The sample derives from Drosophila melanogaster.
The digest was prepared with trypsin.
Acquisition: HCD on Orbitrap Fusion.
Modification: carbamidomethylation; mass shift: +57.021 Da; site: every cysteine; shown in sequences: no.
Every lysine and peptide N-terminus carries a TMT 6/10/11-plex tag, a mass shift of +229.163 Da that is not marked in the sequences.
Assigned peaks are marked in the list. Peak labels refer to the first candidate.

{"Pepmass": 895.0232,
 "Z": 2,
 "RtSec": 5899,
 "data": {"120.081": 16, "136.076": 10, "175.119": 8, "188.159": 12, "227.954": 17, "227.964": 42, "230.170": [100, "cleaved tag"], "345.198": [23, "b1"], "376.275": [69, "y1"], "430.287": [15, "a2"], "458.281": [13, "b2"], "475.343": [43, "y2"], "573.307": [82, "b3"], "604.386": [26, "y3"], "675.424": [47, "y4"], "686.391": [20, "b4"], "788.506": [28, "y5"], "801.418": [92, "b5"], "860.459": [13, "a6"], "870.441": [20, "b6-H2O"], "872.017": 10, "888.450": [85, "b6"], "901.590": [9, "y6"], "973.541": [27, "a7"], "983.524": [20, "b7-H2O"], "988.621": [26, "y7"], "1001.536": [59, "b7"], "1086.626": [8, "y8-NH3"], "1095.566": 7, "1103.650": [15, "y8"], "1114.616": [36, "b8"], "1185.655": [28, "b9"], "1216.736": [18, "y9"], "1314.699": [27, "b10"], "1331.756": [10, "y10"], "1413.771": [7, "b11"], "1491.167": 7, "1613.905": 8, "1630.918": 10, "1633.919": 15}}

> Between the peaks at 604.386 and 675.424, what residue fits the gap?
Gap: 71.038 | Match: alanine (A) | Residue mass: 71.037

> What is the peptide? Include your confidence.
S[Formyl]LDLDSIIAEVK
Confidence: probable
Runners-up: none close

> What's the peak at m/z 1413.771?
m/z 1413.771: b11, the first 11 residues (SLDLDSIIAEV), charge 1+.